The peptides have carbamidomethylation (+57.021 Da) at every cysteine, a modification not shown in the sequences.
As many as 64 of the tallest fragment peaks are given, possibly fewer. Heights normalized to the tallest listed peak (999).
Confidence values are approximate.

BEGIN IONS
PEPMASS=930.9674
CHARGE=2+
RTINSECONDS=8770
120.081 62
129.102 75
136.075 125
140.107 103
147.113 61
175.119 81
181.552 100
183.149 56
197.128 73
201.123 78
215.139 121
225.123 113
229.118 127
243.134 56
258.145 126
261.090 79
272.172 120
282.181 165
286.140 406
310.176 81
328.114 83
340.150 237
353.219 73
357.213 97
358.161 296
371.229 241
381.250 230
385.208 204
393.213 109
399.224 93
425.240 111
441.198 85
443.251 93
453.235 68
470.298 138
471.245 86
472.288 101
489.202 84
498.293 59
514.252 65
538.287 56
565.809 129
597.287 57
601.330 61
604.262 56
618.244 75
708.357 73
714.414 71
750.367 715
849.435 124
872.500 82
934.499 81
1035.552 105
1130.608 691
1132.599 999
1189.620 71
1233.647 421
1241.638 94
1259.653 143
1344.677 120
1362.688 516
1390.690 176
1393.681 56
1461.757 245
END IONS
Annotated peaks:
y1 +K 147.113
y2 +Y 310.176
y4 +DI 538.287
y6 +PD 750.367
y7 +V 849.435
y9 +PK[+56.0262] 1130.608
y9²⁺ 565.809
y10 +E 1259.653
y11 +M 1390.690
b2 +EL 243.134
b3 +D 358.161
b4 +I 471.245
y1-H2O 129.102
y10-H2O 1241.638
b2-H2O 225.123
b3-H2O 340.150
b4-H2O 453.235
a2 215.139
a4 443.251
int. PDD 328.114
int. PK[+56.0262]V 381.250
int. PDDI 441.198
int. DIME 489.202
int. PDDIY 604.262
int. PK[+56.0262]VPDD 708.357
imm. Y 136.075
Sequences that fit: {"ELDIMEPK[+56.0262]VPDDIYK": 0.90}
Modified residues: propionylation on K8
Monoisotopic mass: 1859.9227 Da
Matched intensity: 42%
Protein: 26S proteasome non-ATPase regulatory subunit 2 (PSMD2, Q13200)
Protein positions: 336-350
Species: Homo sapiens
Measured neutral mass: 1859.920 Da

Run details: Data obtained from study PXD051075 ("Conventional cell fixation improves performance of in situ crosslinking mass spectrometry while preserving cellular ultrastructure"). Species in the dataset: Escherichia coli and Homo sapiens. The sample: strain: A549; material: cells; treatment: no fixation; dose: 1 mM labeling reagent; time: 30 min labeling; medium: Ham's F-12K with 10% FBS. The sample was digested using trypsin. Tandem mass spectra were obtained on Orbitrap Eclipse by means of HCD fragmentation.